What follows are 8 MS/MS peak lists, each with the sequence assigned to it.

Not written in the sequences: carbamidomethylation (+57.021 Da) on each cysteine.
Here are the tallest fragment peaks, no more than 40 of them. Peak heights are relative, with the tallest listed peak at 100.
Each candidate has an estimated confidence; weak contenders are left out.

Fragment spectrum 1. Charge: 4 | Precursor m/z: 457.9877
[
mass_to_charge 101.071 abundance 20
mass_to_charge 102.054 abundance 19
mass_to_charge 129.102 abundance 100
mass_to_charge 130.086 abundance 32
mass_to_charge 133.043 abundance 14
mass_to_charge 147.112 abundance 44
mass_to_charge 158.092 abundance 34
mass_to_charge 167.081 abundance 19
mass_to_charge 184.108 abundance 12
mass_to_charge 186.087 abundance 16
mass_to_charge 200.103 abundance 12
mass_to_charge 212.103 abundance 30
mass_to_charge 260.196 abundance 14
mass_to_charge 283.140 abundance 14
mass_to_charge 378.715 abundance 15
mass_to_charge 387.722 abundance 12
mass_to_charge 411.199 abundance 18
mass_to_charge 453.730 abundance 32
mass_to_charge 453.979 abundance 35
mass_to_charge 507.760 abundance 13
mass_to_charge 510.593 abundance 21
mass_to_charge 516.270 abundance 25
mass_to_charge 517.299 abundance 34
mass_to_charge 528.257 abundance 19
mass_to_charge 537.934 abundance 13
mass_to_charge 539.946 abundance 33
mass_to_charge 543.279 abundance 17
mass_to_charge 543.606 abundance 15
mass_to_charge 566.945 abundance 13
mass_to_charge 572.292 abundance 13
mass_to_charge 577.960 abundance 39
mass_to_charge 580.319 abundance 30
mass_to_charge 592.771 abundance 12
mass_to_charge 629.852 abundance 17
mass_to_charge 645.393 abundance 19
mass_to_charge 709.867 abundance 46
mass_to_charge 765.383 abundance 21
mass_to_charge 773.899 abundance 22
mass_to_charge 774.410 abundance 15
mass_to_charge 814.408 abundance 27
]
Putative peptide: PNAQCVKQEEKEQIK (prob. 99%)
Monoisotopic mass: 1827.9149 Da; Error: +3.7 ppm; Bonds covered: 12 of 14
Explained peaks:
101.071	imm(Q)
102.054	imm(E)
129.102	y1-H2O
130.086	y1-NH3
133.043	imm(C(cam))
147.112	y1
158.092	NA-CO internal
184.108	a2
186.087	NA internal
200.103	AQ internal
212.103	b2
260.196	y2
283.140	b3
378.715	y6-H2O 2+
387.722	y6 2+
411.199	b4
453.730	precursor-NH3 4+
453.979	precursor-NH3 4+ isotope
507.760	y8-NH3 2+
516.270	y8 2+
517.299	y4
539.946	y13 3+
577.960	y14 3+
580.319	y9 2+
592.771	b10 2+
629.852	y10 2+
645.393	y5
709.867	y11 2+
765.383	y12-NH3 2+
773.899	y12 2+

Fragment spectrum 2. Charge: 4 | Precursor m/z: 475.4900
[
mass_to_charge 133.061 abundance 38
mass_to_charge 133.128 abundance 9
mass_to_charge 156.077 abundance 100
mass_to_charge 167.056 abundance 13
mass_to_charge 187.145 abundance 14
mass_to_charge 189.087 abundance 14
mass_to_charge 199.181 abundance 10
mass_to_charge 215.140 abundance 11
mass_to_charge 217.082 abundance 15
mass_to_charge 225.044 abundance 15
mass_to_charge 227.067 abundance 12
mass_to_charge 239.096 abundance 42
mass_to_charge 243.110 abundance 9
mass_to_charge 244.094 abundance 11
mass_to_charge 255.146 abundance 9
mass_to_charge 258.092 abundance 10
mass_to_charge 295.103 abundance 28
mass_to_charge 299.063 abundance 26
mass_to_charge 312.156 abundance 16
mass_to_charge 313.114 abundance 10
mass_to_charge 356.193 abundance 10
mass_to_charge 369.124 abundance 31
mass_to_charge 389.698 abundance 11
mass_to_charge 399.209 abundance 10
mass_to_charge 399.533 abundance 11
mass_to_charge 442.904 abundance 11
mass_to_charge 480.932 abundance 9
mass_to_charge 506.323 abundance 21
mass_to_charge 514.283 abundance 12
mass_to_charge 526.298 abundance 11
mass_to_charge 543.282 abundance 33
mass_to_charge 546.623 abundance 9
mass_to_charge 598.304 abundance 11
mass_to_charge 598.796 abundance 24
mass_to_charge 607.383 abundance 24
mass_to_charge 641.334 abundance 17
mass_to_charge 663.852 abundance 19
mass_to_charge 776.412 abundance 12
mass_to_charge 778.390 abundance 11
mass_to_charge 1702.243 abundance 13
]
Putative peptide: DQDTLIQHGIHDGLTVH (prob. 99%)
Monoisotopic mass: 1897.9282 Da; Error: +1.4 ppm; Bonds covered: 10 of 16; Taxon: Homo sapiens
Explained peaks:
156.077	y1
187.145	TL-CO internal
189.087	DT-CO internal
215.140	TL internal
217.082	DT internal
227.067	b2-NH3
244.094	b2
255.146	y2
356.193	y3
389.698	y7 2+
442.904	y12 3+
514.283	y14 3+
526.298	y5
543.282	y10 2+
598.304	y11-H2O 2+
598.796	y11-NH3 2+
641.334	y6
663.852	y12 2+
778.390	y7

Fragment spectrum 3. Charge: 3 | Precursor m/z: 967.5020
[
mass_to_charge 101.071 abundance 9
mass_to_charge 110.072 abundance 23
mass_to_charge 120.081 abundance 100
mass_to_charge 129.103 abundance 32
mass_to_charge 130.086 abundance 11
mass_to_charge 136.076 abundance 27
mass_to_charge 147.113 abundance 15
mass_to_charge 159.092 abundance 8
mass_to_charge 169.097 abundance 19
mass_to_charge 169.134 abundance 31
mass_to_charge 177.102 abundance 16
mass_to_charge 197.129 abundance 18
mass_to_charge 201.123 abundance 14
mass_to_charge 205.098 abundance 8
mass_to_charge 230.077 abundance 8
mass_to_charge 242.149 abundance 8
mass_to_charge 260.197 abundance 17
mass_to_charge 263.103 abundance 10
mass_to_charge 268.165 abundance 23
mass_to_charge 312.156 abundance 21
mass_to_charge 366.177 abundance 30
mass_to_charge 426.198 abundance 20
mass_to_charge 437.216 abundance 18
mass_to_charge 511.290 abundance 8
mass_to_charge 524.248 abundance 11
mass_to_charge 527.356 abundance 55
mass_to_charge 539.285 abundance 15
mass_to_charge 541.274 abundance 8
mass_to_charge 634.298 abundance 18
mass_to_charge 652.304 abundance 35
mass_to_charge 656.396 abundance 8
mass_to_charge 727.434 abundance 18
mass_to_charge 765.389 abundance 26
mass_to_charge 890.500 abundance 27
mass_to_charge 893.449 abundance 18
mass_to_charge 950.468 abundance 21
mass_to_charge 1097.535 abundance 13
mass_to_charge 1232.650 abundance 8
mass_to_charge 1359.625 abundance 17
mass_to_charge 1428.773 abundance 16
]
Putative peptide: DLHASQIQGFFDIPVDNLYAEPAVLK (prob. 99%)
Monoisotopic mass: 2899.4756 Da; Error: +2.9 ppm; Bonds covered: 17 of 25; Taxon: Homo sapiens
Explained peaks:
101.071	imm(Q)
110.072	imm(H)
120.081	imm(F)
129.103	y1-H2O
130.086	y1-NH3
136.076	imm(Y)
147.113	y1
169.097	PA internal
169.134	PV-CO internal
177.102	GF-CO internal
197.129	PV internal
201.123	a2
205.098	GF internal
230.077	DN internal
242.149	QI internal
260.197	y2
263.103	FD internal
268.165	PAV internal
312.156	PVD internal
366.177	b3
426.198	PVDN internal
437.216	b4
524.248	b5
527.356	y5
539.285	PVDNL internal
634.298	b6-H2O
652.304	b6
656.396	y6
727.434	y7
765.389	b7
890.500	y8
893.449	b8
950.468	b9
1097.535	b10
1232.650	y11
1359.625	b12
1428.773	y13

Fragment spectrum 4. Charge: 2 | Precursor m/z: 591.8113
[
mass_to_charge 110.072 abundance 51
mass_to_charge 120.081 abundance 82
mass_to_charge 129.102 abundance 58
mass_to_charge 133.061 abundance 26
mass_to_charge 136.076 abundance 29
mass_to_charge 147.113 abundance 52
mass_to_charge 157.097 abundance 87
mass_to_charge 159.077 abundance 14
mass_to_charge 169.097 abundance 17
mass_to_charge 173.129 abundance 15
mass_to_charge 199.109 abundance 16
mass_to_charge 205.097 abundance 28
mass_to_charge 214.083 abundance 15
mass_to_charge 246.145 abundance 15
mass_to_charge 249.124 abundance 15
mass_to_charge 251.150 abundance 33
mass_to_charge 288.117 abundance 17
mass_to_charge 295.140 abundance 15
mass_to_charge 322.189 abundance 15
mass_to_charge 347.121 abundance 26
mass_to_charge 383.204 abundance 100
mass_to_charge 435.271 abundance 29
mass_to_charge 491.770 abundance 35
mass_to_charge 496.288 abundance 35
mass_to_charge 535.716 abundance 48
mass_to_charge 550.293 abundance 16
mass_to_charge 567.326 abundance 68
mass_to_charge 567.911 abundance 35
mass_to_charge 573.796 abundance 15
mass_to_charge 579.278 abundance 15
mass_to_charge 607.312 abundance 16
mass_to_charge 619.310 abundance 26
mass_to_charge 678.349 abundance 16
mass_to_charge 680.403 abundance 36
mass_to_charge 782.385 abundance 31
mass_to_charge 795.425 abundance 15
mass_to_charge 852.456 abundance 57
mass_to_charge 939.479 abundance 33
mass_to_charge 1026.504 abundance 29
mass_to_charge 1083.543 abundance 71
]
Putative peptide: VGSSGDIALHIN (prob. 99%)
Monoisotopic mass: 1181.6041 Da; Error: +3.4 ppm; Bonds covered: 11 of 11; Taxon: Homo sapiens
Explained peaks:
110.072	imm(H)
129.102	a2
133.061	y1
157.097	b2
246.145	y2
251.150	LH internal
322.189	ALH internal
347.121	SSGD internal
383.204	y3
435.271	IALH internal
496.288	y4
550.293	y5-NH3
567.326	y5
680.403	y6
795.425	y7
852.456	y8
939.479	y9
1083.543	y11

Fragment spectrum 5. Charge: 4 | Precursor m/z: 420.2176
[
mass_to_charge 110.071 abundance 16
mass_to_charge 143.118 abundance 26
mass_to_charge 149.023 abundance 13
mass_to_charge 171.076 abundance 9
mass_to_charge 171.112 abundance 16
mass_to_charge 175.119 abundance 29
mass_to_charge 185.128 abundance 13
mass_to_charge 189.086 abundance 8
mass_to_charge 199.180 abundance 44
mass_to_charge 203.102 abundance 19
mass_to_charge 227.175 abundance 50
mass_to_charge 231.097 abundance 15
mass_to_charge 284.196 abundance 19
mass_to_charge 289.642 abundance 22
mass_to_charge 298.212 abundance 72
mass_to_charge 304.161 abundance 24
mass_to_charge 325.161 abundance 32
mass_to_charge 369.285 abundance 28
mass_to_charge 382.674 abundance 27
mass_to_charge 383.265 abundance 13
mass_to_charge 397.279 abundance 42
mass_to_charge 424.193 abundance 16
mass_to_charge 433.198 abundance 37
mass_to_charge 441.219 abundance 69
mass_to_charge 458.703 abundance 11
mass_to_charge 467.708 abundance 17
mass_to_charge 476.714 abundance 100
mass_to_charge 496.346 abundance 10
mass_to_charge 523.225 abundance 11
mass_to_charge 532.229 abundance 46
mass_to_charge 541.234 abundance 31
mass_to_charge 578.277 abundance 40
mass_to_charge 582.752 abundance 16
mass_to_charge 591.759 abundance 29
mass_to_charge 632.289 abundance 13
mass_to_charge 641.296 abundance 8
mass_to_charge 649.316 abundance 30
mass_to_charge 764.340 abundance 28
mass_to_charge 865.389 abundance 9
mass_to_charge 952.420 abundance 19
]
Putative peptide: LLAVVTESTDAHHER (prob. 99%)
Monoisotopic mass: 1676.8482 Da; Error: -4.1 ppm; Bonds covered: 13 of 14; Taxon: Homo sapiens
Explained peaks:
110.071	imm(H)
143.118	AV-CO internal
171.076	ST-H2O internal
171.112	AV internal
175.119	y1
185.128	LA internal
189.086	ST internal
199.180	a2
203.102	TE-CO internal
227.175	b2
231.097	TE internal
284.196	LAV internal
289.642	y4 2+
298.212	b3
304.161	y2
325.161	y5 2+
369.285	a4
382.674	y6 2+
383.265	LAVV internal
397.279	b4
424.193	y3-NH3
433.198	y7 2+
441.219	y3
467.708	y8-H2O 2+
476.714	y8 2+
496.346	b5
532.229	y9-H2O 2+
541.234	y9 2+
578.277	y4
582.752	y10-H2O 2+
591.759	y10 2+
632.289	y5-NH3
641.296	y11 2+
649.316	y5
764.340	y6
865.389	y7
952.420	y8

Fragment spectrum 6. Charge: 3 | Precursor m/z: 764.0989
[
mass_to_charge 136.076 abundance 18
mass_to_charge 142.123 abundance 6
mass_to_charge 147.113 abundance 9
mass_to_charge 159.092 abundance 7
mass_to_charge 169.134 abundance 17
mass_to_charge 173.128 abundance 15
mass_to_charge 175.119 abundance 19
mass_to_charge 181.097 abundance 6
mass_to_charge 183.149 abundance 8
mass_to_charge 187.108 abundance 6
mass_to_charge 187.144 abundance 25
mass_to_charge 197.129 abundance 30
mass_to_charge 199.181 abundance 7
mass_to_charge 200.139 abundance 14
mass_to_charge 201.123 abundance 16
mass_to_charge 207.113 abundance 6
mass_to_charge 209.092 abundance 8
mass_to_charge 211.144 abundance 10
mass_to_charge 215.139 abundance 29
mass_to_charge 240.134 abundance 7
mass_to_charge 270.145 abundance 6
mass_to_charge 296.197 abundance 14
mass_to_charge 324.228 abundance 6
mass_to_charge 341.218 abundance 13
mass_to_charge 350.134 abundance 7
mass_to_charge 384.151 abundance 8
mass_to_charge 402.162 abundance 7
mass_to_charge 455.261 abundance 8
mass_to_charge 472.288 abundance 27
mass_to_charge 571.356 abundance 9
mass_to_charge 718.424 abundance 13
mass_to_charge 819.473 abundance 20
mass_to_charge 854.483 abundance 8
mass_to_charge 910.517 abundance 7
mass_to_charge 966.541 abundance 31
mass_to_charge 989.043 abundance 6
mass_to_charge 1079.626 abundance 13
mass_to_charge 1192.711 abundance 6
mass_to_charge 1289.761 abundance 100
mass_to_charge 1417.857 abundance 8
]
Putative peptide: LTVSAGGSEAKPLIFTFVPTVR (prob. 99%)
Monoisotopic mass: 2289.2733 Da; Error: +0.7 ppm; Bonds covered: 12 of 21
Explained peaks:
173.128	TV-CO internal
175.119	y1
183.149	PL-CO internal
187.108	VS internal
187.144	a2
197.129	b2-H2O
200.139	AK internal
201.123	TV internal
211.144	PL internal
215.139	b2
296.197	b3-H2O
324.228	PLI internal
455.261	y4-NH3
472.288	y4
571.356	y5
718.424	y6
819.473	y7
966.541	y8
989.043	y19 2+
1079.626	y9
1192.711	y10
1289.761	y11
1417.857	y12

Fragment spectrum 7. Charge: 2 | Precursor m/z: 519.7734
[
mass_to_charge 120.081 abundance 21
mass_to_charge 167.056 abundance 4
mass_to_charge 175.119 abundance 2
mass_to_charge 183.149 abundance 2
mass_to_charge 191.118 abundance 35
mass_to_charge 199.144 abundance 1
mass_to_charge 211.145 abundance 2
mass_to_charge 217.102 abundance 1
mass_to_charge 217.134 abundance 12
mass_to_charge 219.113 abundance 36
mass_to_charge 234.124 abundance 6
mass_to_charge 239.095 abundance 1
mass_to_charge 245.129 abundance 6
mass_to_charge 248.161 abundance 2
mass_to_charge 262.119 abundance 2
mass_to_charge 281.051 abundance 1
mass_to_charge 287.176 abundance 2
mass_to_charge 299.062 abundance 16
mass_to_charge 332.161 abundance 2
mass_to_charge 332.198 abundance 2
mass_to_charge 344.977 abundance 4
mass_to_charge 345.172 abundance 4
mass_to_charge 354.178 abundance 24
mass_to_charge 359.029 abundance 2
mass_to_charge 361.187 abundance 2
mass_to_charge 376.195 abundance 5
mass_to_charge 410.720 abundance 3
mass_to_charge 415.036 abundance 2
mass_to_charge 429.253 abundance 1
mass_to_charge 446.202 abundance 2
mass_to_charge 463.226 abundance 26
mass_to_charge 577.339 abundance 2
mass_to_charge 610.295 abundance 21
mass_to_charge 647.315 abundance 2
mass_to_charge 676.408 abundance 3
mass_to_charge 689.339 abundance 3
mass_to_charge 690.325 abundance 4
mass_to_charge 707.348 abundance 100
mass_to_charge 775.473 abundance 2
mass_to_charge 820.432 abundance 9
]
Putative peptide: AFLPFSGGSR (prob. 99%)
Monoisotopic mass: 1037.5294 Da; Error: +2.7 ppm; Bonds covered: 6 of 9
Explained peaks:
120.081	imm(F)
175.119	y1
183.149	LP-CO internal
191.118	a2
211.145	LP internal
217.134	PF-CO internal
219.113	b2
245.129	PF internal
332.161	PFS internal
332.198	b3
345.172	y7-H2O 2+
354.178	y7 2+
376.195	y4
410.720	y8 2+
429.253	b4
446.202	y5-NH3
463.226	y5
610.295	y6
689.339	y7-H2O
690.325	y7-NH3
707.348	y7
820.432	y8

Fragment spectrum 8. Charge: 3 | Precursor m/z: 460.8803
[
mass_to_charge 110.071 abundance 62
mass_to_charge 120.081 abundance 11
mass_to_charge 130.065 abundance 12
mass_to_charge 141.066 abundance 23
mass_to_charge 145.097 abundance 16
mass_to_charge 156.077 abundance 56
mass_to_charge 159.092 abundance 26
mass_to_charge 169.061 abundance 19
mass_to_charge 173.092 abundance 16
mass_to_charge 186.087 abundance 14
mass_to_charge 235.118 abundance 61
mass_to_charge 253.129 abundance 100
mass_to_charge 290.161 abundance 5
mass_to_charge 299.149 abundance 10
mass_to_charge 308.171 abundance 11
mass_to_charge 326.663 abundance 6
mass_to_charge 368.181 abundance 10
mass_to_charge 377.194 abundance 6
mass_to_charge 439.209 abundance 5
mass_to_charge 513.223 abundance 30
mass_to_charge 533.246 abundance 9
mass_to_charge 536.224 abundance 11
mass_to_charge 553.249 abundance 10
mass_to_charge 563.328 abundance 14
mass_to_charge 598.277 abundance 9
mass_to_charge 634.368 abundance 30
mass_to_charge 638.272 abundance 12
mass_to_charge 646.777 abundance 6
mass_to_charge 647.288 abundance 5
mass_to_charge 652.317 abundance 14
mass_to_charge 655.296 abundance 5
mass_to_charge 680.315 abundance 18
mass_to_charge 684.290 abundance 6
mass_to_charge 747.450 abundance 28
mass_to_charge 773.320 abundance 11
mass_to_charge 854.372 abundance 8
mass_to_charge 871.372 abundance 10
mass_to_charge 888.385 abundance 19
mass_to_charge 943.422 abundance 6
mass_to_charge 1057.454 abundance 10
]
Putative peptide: ANGLHGFMNWPH (prob. 99%)
Monoisotopic mass: 1379.6193 Da; Error: -0.2 ppm; Bonds covered: 9 of 11; Taxon: Homo sapiens
Explained peaks:
110.071	imm(H)
120.081	imm(F)
156.077	y1
159.092	imm(W)
169.061	b2-NH3
186.087	b2
235.118	y2-H2O
253.129	y2
308.171	GLH internal
439.209	y3
513.223	y8 2+
533.246	b6-NH3
536.224	y4-NH3
553.249	y4
598.277	y10 2+
646.777	y11-NH3 2+
655.296	y11 2+
680.315	b7-NH3
684.290	y5
888.385	y7

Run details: Sample organism: Homo sapiens. The peptide ions were fragmented by HCD.